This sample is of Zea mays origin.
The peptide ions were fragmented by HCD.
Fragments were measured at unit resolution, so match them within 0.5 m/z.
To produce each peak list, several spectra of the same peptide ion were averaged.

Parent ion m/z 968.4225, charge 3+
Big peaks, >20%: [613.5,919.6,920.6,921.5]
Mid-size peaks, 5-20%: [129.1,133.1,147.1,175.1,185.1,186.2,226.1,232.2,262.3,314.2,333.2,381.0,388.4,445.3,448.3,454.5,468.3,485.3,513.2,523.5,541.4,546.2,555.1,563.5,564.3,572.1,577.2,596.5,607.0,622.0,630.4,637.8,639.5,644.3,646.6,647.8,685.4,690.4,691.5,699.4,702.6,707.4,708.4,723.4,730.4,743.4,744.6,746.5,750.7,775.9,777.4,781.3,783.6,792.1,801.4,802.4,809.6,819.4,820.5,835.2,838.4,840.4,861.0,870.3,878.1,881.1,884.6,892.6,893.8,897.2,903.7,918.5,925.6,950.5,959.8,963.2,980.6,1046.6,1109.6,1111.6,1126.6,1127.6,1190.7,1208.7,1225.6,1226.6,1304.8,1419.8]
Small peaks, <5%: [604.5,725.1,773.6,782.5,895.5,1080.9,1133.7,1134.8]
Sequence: C(cam)GLHQGQGSSNVC(cam)VDNGSGAVELEDADK [high]
PTMs: carbamidomethylation on C1 and carbamidomethylation on C13 | Bond coverage: 18 of 27
Peak assignments: 133.1 a1, 147.1 y1, 262.3 y2, 333.2 y3, 448.3 y4, 468.3 b4, 577.2 y5, 613.5 b12++, 690.4 y6, 691.5 y6 13C, 781.3 b7, 782.5 b7 13C, 802.4 y7-NH3, 819.4 y7, 838.4 b8, 918.5 y8, 925.6 b9, 1046.6 y10, 1133.7 y11, 1190.7 y12, 1225.6 b12, 1226.6 b12 13C, 1304.8 y13, 1419.8 y14